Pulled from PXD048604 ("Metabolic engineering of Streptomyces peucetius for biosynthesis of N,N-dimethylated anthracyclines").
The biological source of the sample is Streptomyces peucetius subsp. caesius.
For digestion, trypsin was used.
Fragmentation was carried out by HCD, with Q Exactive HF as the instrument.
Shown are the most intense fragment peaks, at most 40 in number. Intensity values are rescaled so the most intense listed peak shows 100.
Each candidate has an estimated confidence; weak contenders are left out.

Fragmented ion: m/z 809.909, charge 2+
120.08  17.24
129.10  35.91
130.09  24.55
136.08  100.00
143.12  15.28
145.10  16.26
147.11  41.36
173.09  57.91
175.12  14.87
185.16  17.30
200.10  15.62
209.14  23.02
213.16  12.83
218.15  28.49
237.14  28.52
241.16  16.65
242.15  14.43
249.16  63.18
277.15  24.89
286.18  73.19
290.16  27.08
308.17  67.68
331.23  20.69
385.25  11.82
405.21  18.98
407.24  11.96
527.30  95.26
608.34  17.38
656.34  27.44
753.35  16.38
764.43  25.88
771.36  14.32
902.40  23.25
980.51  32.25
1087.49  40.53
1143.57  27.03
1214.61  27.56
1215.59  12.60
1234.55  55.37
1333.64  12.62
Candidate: YLQAYSEGVNAYLK (probable, 95%)
Matched intensity: 36%
Ions assigned: 129.10 y1-18, 130.09 y1-17, 136.08 immonium Y, 147.11 y1, 249.16 a2, 277.15 b2, 405.21 b3, 608.34 y5, 764.43 y7, 980.51 y9, 1143.57 y10, 1214.61 y11
Likely co-fragmented peptide: TALVFGQMDEPPGTR, 2+, precursor 809.90. Ions: 173.09 b2, 175.12 y1, 286.18 b3, 385.25 b4, 527.30 y5, 656.34 y6, 771.36 y7, 902.40 y8, 1087.49 y10, 1234.55 y11